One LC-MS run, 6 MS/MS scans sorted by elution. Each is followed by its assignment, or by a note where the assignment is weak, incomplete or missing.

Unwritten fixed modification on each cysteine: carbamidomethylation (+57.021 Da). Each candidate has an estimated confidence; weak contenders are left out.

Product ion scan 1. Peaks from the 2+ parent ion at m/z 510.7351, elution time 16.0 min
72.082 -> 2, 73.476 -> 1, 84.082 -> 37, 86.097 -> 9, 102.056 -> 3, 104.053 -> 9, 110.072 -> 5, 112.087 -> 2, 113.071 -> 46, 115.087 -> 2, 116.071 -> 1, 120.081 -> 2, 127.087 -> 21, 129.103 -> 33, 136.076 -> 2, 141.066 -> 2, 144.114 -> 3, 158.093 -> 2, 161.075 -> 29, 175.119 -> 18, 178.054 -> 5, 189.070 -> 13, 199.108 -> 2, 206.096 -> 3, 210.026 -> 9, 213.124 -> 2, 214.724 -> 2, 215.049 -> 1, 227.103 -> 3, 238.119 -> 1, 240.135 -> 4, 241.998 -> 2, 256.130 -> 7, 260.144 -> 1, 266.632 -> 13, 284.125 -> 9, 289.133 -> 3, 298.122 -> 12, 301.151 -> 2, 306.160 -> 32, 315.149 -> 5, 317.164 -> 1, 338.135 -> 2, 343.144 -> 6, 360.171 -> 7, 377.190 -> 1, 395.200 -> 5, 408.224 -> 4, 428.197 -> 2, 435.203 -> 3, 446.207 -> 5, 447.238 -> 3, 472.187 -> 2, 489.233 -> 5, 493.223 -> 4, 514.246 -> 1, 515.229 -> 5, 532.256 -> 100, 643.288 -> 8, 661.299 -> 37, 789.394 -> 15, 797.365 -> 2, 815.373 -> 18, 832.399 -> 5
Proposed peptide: GMK[+43.0058]EPEMR
Confidence in the match: moderate, 70%
Other contenders: [+43.0058]-GMKEPEMR (very low, 20%)
Positional isomers that this scan does not fully resolve.
Protein's organism: Candidatus Nitrospira | Neutral mass: 1019.456 Da
Fragment ions (best match): 102.056 (E immonium), 104.053 (M immonium), 112.087 (R-NH3 immonium), 158.093 (y1-NH3), 161.075 (a2), 175.119 (y1), 189.070 (b2), 199.108 (int. EP-CO), 227.103 (int. EP), 266.632 (y4^2), 289.133 (y2-NH3), 301.151 (int. K[+43.0058]E), 306.160 (y2), 343.144 (b3-NH3), 360.171 (b3), 435.203 (y3), 472.187 (b4-NH3), 514.246 (y4-H2O), 515.229 (y4-NH3), 532.256 (y4), 643.288 (y5-H2O), 661.299 (y5), 815.373 (y6-NH3), 832.399 (y6)

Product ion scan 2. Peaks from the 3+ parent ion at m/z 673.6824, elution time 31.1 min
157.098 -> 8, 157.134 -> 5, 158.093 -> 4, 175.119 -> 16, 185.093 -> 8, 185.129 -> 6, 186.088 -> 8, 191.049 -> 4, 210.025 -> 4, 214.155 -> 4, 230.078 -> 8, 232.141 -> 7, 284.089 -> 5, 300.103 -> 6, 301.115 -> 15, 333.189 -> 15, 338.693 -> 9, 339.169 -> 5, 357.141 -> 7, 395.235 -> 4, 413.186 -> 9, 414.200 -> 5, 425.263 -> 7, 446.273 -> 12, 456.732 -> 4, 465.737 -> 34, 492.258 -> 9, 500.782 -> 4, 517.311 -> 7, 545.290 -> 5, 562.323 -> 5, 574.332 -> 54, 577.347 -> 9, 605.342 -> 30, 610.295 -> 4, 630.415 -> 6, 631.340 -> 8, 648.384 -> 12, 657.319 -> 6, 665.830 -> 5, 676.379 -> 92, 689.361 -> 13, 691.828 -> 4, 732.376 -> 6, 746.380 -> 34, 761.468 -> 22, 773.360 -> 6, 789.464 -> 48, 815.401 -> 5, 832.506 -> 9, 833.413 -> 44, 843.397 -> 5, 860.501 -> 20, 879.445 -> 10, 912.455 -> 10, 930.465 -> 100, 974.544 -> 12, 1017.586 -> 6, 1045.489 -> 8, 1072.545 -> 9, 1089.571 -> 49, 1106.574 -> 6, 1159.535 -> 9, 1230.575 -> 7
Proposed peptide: RAYTIAIANDPSGN[+0.9840]GAITGR
Confidence in the match: very high, 99%
Molecular formula: C85H139N27O30 | Calculated monoisotopic mass: 2018.0181 Da | Error: +3.6 ppm | Protein's organism: Candidatus Nitrospira | Neutral mass: 2018.025 Da
Fragment ions: 157.098 (int. PS-CO), 157.134 (int. IA-CO), 158.093 (y1-NH3), 175.119 (y1), 185.093 (int. PS), 185.129 (int. IA), 186.088 (int. AN), 230.078 (int. ND), 232.141 (y2), 301.115 (int. AND), 333.189 (y3), 338.693 (b6^2), 357.141 (int. DPSG), 395.235 (b7^2), 414.200 (int. IAND), 446.273 (y4), 456.732 (y10-H2O^2), 465.737 (y10^2), 492.258 (b4), 517.311 (y5), 545.290 (b10^2), 574.332 (y6), 577.347 (a5), 605.342 (b5), 648.384 (a6), 676.379 (b6), 689.361 (y7), 746.380 (y8), 761.468 (a7), 789.464 (b7), 815.401 (y9-H2O), 832.506 (a8), 833.413 (y9), 860.501 (b8), 912.455 (y10-H2O), 930.465 (y10), 974.544 (b9), 1045.489 (y11), 1072.545 (b10-NH3), 1089.571 (b10), 1159.535 (y12), 1230.575 (y13)

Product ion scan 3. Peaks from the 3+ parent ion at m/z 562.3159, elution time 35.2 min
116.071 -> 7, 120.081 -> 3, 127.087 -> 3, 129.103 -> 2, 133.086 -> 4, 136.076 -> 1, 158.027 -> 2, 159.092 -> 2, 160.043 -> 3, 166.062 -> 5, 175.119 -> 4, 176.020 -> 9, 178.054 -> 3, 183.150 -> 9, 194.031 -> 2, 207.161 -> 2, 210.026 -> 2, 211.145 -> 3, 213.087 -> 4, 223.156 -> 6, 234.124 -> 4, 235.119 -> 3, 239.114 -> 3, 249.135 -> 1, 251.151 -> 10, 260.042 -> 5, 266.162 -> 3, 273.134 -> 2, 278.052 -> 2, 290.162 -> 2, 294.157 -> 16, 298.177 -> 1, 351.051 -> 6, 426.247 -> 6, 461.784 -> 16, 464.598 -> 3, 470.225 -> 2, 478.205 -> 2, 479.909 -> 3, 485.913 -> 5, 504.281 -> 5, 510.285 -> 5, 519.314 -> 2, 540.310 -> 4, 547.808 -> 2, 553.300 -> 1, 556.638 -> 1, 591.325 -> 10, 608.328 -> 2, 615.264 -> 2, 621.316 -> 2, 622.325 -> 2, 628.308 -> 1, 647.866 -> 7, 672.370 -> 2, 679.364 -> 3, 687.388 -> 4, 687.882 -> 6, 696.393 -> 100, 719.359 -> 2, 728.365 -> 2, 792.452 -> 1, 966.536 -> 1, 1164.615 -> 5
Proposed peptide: [+43.0058]-LHPISGDLLNRPGPR
Confidence in the match: high, 85%
Other contenders: another sequence or form (very low, 15%)
Molecular formula: C73H121N25O21 | Calculated monoisotopic mass: 1683.9169 Da | Error: +5.3 ppm | Protein's organism: Candidatus Nitrospira | Neutral mass: 1683.926 Da
Fragment ions: 129.103 (a1), 175.119 (y1), 183.150 (int. PI-CO), 211.145 (int. PI), 235.119 (int. HP), 266.162 (a2), 294.157 (b2), 298.177 (int. PIS), 426.247 (y4), 461.784 (y8^2), 464.598 (y13^3), 470.225 (int. PISGD), 510.285 (y14^3), 547.808 (y10^2), 556.638 (precursor-NH3^3), 591.325 (b5), 647.866 (y12^2), 679.364 (y6-NH3), 687.388 (y13-H2O^2), 687.882 (y13-NH3^2), 696.393 (y6), 792.452 (y7-NH3), 1164.615 (y11-NH3)

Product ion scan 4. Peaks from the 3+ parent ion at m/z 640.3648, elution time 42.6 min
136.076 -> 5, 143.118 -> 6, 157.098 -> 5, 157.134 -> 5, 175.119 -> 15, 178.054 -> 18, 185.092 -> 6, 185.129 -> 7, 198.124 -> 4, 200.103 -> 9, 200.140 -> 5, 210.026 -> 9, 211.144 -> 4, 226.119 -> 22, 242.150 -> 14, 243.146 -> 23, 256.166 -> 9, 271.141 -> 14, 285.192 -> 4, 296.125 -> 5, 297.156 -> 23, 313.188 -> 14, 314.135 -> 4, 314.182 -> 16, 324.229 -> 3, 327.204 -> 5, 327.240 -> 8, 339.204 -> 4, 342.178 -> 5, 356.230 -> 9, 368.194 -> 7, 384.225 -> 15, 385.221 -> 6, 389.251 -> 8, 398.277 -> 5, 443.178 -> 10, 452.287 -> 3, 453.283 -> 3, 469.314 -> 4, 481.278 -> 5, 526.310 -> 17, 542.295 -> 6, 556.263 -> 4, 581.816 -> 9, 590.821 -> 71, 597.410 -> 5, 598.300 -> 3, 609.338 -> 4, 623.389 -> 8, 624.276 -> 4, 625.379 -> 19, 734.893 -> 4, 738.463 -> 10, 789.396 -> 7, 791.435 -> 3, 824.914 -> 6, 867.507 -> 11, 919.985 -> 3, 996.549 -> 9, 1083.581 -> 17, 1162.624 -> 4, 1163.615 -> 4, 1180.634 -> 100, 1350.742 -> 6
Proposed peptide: AK[+43.0058]AALAGIPSEEIVHTLR
Confidence in the match: moderate, 65%
Other contenders: [+43.0058]-AKAALAGIPSEEIVHTLR (very low, 25%)
Positional isomers that this scan does not fully resolve.
Protein's organism: Candidatus Nitrospira | Neutral mass: 1918.073 Da
Fragment ions (best match): 157.098 (int. PS-CO), 157.134 (int. AL-CO), 175.119 (y1), 185.092 (int. PS), 185.129 (int. AL), 211.144 (int. IP), 226.119 (b2-NH3), 242.150 (int. LAG), 243.146 (b2), 256.166 (int. AAL), 296.125 (int. PSE-H2O), 297.156 (b3-NH3), 313.188 (int. ALAG), 314.135 (int. PSE), 314.182 (b3), 327.204 (int. AALA), 339.204 (int. AGIP), 368.194 (b4-NH3), 385.221 (b4), 389.251 (y3), 443.178 (int. PSEE), 481.278 (b5-NH3), 526.310 (y4), 542.295 (y9^2), 556.263 (int. PSEEI), 581.816 (y10-H2O^2), 590.821 (y10^2), 609.338 (b7-NH3), 625.379 (y5), 738.463 (y6), 867.507 (y7), 996.549 (y8), 1083.581 (y9), 1162.624 (y10-H2O), 1163.615 (b12-H2O), 1180.634 (y10), 1350.742 (y12)

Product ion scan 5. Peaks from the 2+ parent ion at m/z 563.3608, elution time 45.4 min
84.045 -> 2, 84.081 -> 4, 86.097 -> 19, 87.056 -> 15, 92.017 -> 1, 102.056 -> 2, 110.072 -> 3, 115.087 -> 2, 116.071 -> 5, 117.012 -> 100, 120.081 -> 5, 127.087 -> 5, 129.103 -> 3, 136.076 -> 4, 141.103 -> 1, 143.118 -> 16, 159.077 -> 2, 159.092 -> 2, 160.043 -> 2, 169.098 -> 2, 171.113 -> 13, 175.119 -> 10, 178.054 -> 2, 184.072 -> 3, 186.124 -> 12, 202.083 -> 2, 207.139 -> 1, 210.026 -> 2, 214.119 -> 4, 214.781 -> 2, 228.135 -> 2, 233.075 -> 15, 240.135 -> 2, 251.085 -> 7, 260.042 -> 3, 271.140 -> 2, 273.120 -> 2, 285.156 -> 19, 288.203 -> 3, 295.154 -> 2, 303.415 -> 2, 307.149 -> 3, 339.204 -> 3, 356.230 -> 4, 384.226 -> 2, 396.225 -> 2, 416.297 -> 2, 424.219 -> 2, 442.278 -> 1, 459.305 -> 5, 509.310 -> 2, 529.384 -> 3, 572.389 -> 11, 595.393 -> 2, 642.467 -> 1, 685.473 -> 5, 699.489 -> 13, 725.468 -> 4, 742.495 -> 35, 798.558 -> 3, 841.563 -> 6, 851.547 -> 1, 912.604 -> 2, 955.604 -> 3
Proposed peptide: GLNVGLIK[+43.0058]IR
Confidence in the match: high, 90%
Molecular formula: C50H92N16O13 | Calculated monoisotopic mass: 1124.7030 Da | Error: +3.6 ppm | Protein's organism: Candidatus Nitrospira | Neutral mass: 1124.707 Da
Fragment ions: 86.097 (L/I immonium), 87.056 (N immonium), 143.118 (a2), 171.113 (b2), 175.119 (y1), 271.140 (int. NVG), 285.156 (b3), 288.203 (y2), 356.230 (a4), 384.226 (b4), 424.219 (b5-NH3), 442.278 (y3-NH3), 459.305 (y3), 572.389 (y4), 685.473 (y5), 725.468 (y6-NH3), 742.495 (y6), 841.563 (y7), 955.604 (y8)

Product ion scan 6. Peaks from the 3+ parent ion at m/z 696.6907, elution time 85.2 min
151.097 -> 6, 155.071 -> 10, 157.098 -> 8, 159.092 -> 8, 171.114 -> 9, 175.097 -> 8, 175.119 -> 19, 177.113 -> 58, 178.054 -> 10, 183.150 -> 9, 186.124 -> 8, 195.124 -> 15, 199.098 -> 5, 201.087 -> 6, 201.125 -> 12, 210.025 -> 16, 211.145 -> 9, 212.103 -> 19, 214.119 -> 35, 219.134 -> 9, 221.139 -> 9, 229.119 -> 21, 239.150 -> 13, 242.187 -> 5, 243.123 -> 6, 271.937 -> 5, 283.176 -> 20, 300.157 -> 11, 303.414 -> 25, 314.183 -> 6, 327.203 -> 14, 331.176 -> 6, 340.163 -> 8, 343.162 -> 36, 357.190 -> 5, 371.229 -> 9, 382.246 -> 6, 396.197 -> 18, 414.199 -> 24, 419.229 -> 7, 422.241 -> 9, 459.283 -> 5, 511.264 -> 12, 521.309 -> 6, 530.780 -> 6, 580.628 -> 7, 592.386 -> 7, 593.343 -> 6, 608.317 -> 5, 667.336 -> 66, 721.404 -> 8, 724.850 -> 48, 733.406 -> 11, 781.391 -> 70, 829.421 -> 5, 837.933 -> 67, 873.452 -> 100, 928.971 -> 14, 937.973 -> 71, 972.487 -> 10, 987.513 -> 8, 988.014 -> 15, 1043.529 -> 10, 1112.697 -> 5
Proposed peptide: [+43.0058]-AVEALIDCLAGANWMVRR
Confidence in the match: moderate, 80%
Other contenders: another sequence or form (very low, 20%)
Neutral mass: 2087.050 Da
Fragment ions: 159.092 (W immonium), 175.119 (y1), 186.124 (a2), 201.087 (int. EA), 201.125 (int. VE-CO), 214.119 (b2), 229.119 (int. VE), 300.157 (int. VEA), 343.162 (b3), 414.199 (b4), 530.780 (y9^2), 667.336 (y11^2), 724.850 (y12^2), 781.391 (y13^2), 829.421 (y14-NH3^2), 837.933 (y14^2), 873.452 (y15^2), 928.971 (y16-H2O^2), 937.973 (y16^2), 972.487 (y8-NH3), 987.513 (y17^2), 988.014 (y17^2+i), 1043.529 (y9-NH3)

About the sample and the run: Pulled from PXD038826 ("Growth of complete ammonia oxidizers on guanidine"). Species sampled: Candidatus Nitrospira inopinata. Enzymatic digestion was performed using trypsin. Run on Q Exactive HF, fragmented with HCD.